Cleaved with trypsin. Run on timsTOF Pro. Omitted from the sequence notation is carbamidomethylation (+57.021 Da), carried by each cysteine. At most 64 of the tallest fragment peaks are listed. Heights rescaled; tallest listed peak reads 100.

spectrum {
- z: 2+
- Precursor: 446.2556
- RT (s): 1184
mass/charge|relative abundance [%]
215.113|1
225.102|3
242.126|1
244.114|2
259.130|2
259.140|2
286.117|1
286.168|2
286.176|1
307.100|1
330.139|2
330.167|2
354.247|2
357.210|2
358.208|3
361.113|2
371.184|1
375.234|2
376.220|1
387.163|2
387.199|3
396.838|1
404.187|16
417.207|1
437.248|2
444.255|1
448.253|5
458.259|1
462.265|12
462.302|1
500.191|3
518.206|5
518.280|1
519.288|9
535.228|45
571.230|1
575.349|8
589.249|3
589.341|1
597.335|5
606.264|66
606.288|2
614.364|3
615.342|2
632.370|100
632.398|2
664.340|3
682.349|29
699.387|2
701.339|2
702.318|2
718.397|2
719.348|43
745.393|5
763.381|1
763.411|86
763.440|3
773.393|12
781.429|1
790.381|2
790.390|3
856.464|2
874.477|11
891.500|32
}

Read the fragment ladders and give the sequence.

The precursor sits at m/z 446.2556 with charge 2+, so the neutral mass is 890.497 Da.

The y-ion series, read from the C-terminus, with a start of 19.018 (water plus a proton):
y? 375.234: +356.216 = a stretch that the mass alone does not identify
y? 462.265: +87.031 = S
y? 575.349: +113.084 = L/I
y? 632.370: +57.021 = G
y? 763.411: +131.041 = M
From the last y ion up to MH+: 128.09 = K

These singly charged ions give only part of the sequence: KMGLS{356.216}. L = Leu or Ile.

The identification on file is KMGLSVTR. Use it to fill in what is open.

The gap of 356.216 is VTR, calculated 356.217.
Whole peptide: calculated 890.501 Da, measured 890.497.

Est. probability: 0.99
What each peak is:
- y3, 375.234
- y4, 462.265
- y5, 575.349
- y6, 632.370
- y7, 763.411
- b5++, 259.140
- y3-NH3, 358.208
- y4-H2O, 444.255
- y6-H2O, 614.364
- y6-NH3, 615.342
- y7-H2O, 745.393
- b7-H2O, 699.387
- p-H2O++, 437.248
- p, 891.500
- internal GLSV, 357.210